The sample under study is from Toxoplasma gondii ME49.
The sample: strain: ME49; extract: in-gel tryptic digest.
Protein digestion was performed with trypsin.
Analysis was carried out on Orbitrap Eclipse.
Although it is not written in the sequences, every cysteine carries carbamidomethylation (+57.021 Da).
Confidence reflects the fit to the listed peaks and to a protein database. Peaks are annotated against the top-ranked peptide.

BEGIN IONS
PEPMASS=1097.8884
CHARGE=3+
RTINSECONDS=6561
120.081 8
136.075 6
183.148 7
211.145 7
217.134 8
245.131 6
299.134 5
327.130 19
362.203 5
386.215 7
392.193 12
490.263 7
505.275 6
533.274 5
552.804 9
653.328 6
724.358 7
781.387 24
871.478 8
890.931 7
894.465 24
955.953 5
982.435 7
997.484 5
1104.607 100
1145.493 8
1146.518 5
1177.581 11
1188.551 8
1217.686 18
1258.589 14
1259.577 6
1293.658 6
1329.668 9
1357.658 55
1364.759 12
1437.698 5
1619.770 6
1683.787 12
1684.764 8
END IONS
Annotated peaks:
y4	362.20
y5	490.26
y6	653.33
y7	724.36
y8	781.39
y9	894.47
y11	1104.61
y11++	552.80
y12	1217.69
y13	1364.76
b4	505.28
b11	1258.59
b12	1357.66
b15	1683.79
b16++	890.93
b12-CH4SO	1293.66
b13-NH3	1437.70
b17-NH3++	955.95
a12	1329.67
internal LP-CO	183.15
internal LP	211.15
internal PF-CO	217.13
internal PF	245.13
internal PDN	327.13
imm(F)	120.08
imm(Y)	136.08
Interpretation: LVYEVNAHANM[Oxidation]VPDNPFFLPIIGAYQGASK
Reliability: 0.90
Monoisotopic mass: 3290.6434 Da | Mass error: -0.0 ppm | Share of listed intensity explained: 80% | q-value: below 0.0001 | Taxon: Toxoplasma gondii | Residues the ladder does not order: L1-E4, V5-M11, P13-N15, P20-I21, G27-K30